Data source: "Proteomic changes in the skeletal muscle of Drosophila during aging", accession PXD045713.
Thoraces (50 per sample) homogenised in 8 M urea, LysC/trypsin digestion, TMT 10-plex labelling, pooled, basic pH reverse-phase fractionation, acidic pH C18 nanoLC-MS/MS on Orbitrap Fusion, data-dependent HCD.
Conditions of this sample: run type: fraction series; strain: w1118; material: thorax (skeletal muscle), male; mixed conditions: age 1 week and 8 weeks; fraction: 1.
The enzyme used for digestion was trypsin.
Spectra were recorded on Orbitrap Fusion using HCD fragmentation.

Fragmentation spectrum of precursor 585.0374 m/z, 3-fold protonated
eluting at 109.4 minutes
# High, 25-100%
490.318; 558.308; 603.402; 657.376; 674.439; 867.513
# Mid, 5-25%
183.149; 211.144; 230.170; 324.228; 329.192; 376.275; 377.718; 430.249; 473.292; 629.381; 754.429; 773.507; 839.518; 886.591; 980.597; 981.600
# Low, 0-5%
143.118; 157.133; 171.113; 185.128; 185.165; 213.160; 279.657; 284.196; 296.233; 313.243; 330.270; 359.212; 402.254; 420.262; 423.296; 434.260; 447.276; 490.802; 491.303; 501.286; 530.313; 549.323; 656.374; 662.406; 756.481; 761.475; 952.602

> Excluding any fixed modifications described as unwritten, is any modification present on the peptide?
Yes, namely a TMT 6/10/11-plex tag on the N-terminus and a TMT 6/10/11-plex tag on K12.

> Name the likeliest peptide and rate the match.
[+229.1629]-EAQVPIIVALNK[+229.1629]
Match confidence: 0.99
Alternative assignments: n/a

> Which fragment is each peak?
143.118 is internal VA-CO; 157.133 is internal AL-CO; 171.113 is internal VA; 183.149 is internal PI-CO; 185.128 is internal AL; 185.165 is internal IV-CO; 211.144 is internal PI; 213.160 is internal IV; 230.170 is tag ion; 284.196 is internal IVA; 324.228 is internal PII; 359.212 is b1; 376.275 is y1; 402.254 is a2; 423.296 is internal VPII; 430.249 is b2; 473.292 is y2-NH3; 490.318 is y2; 530.313 is a3; 558.308 is b3; 603.402 is y3; 629.381 is a4; 657.376 is b4; 674.439 is y4; 754.429 is b5; 756.481 is y5-NH3; 773.507 is y5; 839.518 is a6; 867.513 is b6; 886.591 is y6; 952.602 is a7; 980.597 is b7; 981.600 is b7 iso1

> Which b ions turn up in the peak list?
b1, b2, b3, b4, b5, b6 and b7.

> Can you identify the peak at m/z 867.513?
m/z 867.513 is identified as b6, representing the first 6 residues (EAQVPI), charge 1+.